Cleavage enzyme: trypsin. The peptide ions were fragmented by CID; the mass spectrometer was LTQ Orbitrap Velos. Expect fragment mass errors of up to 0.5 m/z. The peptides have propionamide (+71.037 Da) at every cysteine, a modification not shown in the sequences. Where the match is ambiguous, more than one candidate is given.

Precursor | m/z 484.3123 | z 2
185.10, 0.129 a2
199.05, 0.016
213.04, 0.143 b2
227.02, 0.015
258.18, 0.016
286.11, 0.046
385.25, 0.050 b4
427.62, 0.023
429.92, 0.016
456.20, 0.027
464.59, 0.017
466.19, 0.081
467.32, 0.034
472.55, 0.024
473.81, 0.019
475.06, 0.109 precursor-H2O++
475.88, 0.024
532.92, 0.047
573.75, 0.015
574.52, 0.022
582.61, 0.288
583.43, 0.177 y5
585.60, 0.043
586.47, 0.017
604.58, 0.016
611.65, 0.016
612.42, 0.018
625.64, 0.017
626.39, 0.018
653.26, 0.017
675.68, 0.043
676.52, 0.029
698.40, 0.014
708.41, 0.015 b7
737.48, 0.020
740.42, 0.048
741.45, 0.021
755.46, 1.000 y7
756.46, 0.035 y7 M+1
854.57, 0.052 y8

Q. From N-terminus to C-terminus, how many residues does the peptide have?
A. 9 residues.

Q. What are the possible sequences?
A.
1. IVGDPLILK (0.99)

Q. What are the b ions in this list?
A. b2, b4 and b7.